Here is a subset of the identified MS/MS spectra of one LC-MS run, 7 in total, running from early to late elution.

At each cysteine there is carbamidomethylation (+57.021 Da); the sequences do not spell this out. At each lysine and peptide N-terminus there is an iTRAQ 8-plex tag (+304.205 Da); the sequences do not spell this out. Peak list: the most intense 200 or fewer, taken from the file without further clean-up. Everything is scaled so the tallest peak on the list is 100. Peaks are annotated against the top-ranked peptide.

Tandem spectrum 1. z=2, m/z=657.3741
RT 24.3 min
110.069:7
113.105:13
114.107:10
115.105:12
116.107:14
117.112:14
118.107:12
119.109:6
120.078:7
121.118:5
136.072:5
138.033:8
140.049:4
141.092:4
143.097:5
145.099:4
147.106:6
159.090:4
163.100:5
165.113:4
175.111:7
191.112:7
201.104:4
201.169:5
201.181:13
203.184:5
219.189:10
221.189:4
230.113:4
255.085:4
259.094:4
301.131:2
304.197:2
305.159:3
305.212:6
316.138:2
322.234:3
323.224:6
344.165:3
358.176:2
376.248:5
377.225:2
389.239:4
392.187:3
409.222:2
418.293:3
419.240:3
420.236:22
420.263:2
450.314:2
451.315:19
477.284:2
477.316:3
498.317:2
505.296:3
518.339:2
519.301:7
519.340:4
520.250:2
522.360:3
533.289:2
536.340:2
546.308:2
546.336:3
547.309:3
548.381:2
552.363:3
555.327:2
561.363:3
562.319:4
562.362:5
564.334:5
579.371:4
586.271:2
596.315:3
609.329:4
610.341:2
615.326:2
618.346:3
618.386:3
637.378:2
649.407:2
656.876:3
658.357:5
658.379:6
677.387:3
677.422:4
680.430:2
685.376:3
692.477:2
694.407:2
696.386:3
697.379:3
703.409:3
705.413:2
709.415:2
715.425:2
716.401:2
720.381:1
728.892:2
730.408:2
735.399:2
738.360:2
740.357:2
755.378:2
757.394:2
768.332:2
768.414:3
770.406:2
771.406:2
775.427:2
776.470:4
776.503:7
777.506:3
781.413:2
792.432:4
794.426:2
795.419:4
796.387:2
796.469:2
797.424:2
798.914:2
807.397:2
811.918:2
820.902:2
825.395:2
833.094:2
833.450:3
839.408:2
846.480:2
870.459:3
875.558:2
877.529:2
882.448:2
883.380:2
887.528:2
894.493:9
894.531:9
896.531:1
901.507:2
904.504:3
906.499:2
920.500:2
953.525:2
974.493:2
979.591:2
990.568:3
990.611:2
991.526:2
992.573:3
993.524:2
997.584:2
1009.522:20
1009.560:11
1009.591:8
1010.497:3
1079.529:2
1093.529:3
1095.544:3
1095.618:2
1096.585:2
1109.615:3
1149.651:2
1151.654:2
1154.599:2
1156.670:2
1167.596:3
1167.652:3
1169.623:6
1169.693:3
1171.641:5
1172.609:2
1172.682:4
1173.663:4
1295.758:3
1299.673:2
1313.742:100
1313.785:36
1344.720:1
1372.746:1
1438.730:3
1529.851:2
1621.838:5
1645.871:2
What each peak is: 409.222 y3, 609.329 y5, 795.419 y7, 894.493 y8, 420.236 b1, 519.301 b2, 792.432 b5, 305.159 y2-NH3, 392.187 y3-NH3, 305.212 whole tag, 113.105 reporter ion, 114.107 reporter ion, 115.105 reporter ion, 116.107 reporter ion, 117.112 reporter ion, 118.107 reporter ion, 119.109 reporter ion, 121.118 reporter ion
Suggested sequence: DVVSSLSFR (good, 90%)
Observed mass: 1312.734 Da

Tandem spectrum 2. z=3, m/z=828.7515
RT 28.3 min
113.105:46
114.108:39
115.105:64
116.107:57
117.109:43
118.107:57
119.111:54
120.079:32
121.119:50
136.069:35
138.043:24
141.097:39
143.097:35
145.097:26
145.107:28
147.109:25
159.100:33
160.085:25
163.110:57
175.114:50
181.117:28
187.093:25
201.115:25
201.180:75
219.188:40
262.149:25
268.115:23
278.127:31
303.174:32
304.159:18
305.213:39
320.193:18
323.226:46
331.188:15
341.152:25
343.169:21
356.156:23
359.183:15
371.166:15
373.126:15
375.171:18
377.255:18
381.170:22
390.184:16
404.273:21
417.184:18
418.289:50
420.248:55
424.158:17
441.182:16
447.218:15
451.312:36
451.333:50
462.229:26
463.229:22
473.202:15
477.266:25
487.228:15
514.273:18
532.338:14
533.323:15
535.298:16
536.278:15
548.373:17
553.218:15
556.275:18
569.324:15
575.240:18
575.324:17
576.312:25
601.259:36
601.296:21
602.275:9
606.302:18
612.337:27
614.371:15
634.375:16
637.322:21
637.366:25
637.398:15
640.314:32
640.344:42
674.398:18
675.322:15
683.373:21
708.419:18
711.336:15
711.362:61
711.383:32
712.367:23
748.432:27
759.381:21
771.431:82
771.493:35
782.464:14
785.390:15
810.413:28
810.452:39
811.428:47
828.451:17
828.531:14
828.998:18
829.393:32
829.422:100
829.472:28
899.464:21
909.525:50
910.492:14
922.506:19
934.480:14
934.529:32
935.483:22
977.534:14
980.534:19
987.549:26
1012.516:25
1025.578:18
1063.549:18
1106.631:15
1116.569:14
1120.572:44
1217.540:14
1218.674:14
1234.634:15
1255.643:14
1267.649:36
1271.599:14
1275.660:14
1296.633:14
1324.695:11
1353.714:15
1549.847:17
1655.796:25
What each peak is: 262.149 y2, 462.229 y4, 575.324 y5, 771.431 y7, 1063.549 y9, 1120.572 y10, 477.266 b2, 640.314 b3, 711.362 b4, 980.534 b7, 187.093 y3-H2O(2+), 612.337 a3, 305.213 whole tag, 113.105 reporter ion, 114.108 reporter ion, 115.105 reporter ion, 116.107 reporter ion, 117.109 reporter ion, 118.107 reporter ion, 119.111 reporter ion, 121.119 reporter ion, 712.367 b4 iso1
Suggested sequence: DGYAVVADDGPGEYPVIAESR (good, 90%)
Observed mass: 2483.233 Da

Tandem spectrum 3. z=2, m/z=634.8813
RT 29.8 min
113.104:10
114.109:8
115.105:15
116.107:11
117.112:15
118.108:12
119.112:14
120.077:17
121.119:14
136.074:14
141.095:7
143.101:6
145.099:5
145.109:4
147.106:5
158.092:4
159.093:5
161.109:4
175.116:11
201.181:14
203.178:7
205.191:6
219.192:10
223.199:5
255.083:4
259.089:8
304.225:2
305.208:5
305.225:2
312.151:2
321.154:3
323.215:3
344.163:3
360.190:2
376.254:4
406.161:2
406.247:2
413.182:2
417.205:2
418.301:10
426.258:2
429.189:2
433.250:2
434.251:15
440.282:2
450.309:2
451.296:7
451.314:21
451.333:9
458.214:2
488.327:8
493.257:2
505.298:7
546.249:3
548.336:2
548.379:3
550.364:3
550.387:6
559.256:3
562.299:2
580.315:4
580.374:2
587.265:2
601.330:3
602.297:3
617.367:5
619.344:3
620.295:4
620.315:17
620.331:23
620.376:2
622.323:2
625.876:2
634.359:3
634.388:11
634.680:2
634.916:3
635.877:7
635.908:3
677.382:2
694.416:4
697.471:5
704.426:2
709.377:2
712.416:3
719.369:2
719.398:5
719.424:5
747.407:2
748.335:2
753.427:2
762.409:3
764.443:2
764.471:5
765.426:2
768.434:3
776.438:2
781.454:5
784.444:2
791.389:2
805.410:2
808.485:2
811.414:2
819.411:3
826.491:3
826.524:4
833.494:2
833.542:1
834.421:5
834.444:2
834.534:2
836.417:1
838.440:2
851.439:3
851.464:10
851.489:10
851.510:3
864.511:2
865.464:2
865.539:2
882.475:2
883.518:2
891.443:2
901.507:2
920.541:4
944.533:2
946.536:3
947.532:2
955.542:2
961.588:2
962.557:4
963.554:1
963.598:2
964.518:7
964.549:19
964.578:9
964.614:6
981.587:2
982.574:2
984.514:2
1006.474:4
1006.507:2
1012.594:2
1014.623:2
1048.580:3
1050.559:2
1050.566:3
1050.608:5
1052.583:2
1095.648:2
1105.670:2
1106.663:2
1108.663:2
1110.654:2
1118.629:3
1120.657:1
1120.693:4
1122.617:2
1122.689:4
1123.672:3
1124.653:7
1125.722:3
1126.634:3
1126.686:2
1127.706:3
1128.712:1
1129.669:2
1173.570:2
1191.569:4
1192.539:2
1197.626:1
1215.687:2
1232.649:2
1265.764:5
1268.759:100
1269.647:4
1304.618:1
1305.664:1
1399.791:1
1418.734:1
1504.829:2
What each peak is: 175.116 y1, 488.327 y4, 617.367 y5, 764.443 y6, 851.464 y7, 418.301 b1, 781.454 b4, 158.092 y1-NH3, 747.407 y6-NH3, 834.421 y7-NH3, 625.876 prec-H2O(2+), 1268.759 prec, 113.104 reporter ion, 114.109 reporter ion, 115.105 reporter ion, 116.107 reporter ion, 117.112 reporter ion, 118.108 reporter ion, 119.112 reporter ion, 121.119 reporter ion
Suggested sequence: LSFETVIR (good, 90%)
Observed mass: 1267.748 Da

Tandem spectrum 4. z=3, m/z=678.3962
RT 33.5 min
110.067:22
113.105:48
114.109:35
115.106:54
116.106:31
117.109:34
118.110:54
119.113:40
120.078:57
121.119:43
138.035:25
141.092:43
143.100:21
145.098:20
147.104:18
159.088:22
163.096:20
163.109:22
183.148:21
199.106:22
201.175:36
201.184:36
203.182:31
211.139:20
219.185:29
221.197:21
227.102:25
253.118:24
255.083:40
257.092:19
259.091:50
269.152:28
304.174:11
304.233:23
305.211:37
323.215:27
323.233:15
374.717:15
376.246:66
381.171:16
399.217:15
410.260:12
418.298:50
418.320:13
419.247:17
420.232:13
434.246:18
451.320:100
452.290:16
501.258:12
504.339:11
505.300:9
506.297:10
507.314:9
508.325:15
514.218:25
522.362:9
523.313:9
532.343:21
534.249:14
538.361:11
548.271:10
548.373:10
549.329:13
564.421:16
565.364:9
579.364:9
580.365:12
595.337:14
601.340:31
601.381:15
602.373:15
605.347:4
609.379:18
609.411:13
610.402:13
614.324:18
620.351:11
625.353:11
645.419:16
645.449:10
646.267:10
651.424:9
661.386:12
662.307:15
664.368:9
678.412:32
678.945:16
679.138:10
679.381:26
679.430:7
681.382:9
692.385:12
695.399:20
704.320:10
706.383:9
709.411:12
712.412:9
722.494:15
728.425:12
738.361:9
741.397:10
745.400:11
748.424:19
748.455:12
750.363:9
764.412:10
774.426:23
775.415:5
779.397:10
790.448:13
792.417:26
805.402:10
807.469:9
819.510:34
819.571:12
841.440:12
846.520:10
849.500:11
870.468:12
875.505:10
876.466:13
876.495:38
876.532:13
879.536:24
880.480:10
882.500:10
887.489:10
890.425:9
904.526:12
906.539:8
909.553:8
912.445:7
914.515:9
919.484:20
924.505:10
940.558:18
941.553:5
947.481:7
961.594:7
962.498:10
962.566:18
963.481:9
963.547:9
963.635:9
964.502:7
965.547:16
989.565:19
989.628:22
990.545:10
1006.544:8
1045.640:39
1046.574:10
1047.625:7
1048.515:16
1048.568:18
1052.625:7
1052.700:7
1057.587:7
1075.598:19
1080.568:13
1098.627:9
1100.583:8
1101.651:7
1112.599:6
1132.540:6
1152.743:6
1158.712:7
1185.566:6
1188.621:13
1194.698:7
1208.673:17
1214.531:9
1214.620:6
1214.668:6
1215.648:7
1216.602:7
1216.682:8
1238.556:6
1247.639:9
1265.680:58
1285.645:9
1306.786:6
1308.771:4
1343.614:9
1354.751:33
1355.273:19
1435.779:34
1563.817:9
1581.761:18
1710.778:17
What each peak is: 451.320 y1, 609.379 y3, 807.469 y5, 904.526 y6, 1075.598 y8, 419.247 b1, 532.343 b2, 645.419 b3, 790.448 y5-NH3, 1057.587 y8-H2O, 940.558 b6-H2O, 1112.599 b8-NH3, 1208.673 b9-H2O, 504.339 a2, 305.211 whole tag, 113.105 reporter ion, 114.109 reporter ion, 115.106 reporter ion, 116.106 reporter ion, 117.109 reporter ion, 118.110 reporter ion, 119.113 reporter ion, 121.119 reporter ion, 941.553 b6-H2O iso1
Suggested sequence: NLIAELGNPTPASK (good, 90%)
Observed mass: 2032.167 Da

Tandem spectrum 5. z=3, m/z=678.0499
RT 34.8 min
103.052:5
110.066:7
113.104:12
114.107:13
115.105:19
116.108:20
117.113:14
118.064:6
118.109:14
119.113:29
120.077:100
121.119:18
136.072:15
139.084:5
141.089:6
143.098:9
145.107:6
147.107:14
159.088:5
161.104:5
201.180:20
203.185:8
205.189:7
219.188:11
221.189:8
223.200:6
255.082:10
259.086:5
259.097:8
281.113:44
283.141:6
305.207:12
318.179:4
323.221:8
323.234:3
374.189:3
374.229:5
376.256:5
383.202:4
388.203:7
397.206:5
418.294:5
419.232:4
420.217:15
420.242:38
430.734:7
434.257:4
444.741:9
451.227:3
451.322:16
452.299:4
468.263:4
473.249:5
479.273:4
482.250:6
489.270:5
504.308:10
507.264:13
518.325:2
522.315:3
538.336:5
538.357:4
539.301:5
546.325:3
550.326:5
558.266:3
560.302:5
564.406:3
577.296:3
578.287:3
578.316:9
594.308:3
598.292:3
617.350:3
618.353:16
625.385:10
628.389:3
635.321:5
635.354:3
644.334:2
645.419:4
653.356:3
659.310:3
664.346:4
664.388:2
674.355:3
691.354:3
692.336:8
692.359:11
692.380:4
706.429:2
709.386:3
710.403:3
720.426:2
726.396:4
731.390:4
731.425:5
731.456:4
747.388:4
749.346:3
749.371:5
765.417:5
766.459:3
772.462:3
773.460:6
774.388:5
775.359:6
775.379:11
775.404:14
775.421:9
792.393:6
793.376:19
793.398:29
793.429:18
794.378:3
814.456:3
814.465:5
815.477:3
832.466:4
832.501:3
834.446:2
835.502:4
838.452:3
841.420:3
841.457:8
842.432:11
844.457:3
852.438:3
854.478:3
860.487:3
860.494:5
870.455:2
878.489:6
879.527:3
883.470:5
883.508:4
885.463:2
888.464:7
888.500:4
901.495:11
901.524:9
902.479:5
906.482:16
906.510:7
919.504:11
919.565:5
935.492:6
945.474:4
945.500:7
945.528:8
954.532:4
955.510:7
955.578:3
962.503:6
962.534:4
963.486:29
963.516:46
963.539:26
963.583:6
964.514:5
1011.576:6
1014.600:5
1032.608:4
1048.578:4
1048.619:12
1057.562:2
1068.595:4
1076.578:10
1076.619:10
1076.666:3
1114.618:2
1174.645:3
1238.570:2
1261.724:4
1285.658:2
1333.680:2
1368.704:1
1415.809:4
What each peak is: 451.322 y1, 538.357 y2, 625.385 y3, 772.462 y4, 901.495 y5, 376.256 b1, 504.308 b2, 618.353 b3, 731.425 b4, 832.501 b5, 919.504 b6, 1032.608 b7, 883.470 y5-H2O, 814.465 b5-H2O, 902.479 b6-NH3, 1014.600 b7-H2O, 113.104 reporter ion, 114.107 reporter ion, 115.105 reporter ion, 116.108 reporter ion, 117.113 reporter ion, 118.109 reporter ion, 119.113 reporter ion, 121.119 reporter ion
Suggested sequence: AQNLTSLVEFSSK (good, 90%)
Observed mass: 2031.128 Da

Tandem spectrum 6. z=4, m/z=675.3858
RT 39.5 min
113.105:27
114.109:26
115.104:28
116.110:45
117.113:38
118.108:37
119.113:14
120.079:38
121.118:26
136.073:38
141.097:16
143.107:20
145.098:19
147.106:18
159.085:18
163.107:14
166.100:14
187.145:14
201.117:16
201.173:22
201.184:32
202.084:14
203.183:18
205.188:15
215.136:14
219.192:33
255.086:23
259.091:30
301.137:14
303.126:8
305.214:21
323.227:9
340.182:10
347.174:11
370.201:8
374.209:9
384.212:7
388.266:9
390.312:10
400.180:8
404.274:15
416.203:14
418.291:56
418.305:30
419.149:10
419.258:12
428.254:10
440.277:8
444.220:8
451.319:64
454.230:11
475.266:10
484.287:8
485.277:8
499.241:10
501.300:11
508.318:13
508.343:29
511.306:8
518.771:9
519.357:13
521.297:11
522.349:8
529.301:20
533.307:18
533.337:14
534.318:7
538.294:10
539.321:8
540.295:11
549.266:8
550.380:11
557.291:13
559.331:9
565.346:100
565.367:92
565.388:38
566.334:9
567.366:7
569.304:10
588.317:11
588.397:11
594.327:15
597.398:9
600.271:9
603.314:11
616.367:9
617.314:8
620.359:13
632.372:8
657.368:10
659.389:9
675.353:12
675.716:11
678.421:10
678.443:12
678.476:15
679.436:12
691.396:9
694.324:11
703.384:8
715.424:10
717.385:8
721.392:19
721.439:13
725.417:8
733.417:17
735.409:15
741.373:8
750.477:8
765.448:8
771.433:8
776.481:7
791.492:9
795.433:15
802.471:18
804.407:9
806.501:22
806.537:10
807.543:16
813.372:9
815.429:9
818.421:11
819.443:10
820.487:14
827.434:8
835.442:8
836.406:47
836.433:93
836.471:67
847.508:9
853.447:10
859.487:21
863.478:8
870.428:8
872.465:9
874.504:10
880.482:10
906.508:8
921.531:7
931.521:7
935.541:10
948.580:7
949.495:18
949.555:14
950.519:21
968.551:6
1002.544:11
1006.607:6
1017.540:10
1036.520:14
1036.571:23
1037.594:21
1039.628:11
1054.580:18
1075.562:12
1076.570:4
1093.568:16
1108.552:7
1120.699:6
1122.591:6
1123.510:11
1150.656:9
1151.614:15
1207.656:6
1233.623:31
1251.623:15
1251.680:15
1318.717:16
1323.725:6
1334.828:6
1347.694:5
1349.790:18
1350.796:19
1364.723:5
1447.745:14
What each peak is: 451.319 y1, 508.343 y2, 565.367 y3, 678.443 y4, 806.501 y6, 418.291 b1, 721.392 b4, 836.433 b5, 949.495 b6, 1093.568 b8, 1251.623 b10, 1364.723 b11, 659.389 y11-NH3(2+), 715.424 y12-H2O(2+), 703.384 b4-H2O, 818.421 b5-H2O, 1075.562 b8-H2O, 1233.623 b10-H2O, 1447.745 b12-H2O, 202.084 internal SGG, 305.214 whole tag, 113.105 reporter ion, 114.109 reporter ion, 115.104 reporter ion, 116.110 reporter ion, 117.113 reporter ion, 118.108 reporter ion, 119.113 reporter ion, 121.118 reporter ion, 1076.570 b8-H2O iso1
Suggested sequence: LTSDDISGGTITLSNIGAIGGK (good, 90%)
Observed mass: 2697.514 Da

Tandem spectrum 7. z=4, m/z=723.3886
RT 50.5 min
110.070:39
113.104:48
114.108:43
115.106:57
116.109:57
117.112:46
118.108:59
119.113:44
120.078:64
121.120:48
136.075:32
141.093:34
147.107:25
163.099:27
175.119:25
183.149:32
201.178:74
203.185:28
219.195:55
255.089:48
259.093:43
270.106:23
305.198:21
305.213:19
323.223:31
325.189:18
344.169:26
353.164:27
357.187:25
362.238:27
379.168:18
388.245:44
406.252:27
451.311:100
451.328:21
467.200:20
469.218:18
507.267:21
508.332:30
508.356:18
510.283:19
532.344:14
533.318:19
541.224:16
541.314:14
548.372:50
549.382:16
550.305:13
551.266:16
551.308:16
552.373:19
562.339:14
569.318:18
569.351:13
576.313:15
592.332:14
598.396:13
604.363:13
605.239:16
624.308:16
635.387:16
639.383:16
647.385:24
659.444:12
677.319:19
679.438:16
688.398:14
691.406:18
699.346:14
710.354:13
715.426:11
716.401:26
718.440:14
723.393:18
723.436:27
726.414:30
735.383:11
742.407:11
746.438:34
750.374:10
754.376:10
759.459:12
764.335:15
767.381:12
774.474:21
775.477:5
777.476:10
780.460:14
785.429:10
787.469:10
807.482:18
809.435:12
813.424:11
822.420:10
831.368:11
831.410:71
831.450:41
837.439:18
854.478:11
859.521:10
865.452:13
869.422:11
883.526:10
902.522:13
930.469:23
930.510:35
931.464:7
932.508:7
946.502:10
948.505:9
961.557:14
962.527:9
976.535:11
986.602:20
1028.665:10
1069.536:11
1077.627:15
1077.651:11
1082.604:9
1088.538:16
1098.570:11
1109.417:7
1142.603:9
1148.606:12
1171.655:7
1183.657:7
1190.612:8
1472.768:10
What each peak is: 451.311 y1, 508.332 y2, 639.383 y3, 726.414 y4, 854.478 y5, 406.252 b1, 569.318 b2, 716.401 b3, 831.410 b4, 930.469 b5, 837.439 y5-NH3, 551.308 b2-H2O, 813.424 b4-H2O, 541.314 a2, 688.398 a3, 136.075 imm. Y, 113.104 reporter ion, 114.108 reporter ion, 115.106 reporter ion, 116.109 reporter ion, 117.112 reporter ion, 118.108 reporter ion, 119.113 reporter ion, 121.120 reporter ion
Suggested sequence: TYFDVPDGTNPIALDLQSMGK (good, 90%)
Observed mass: 2889.525 Da

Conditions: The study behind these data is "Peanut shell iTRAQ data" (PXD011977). This sample is of Arachis hypogaea origin. Recorded for this sample: run type: fraction series; material: shell; extract: high-pH reversed-phase peptide fraction; itraq channels: mixed treatment conditions. The enzyme used for digestion was trypsin. Data acquired on TripleTOF 5600.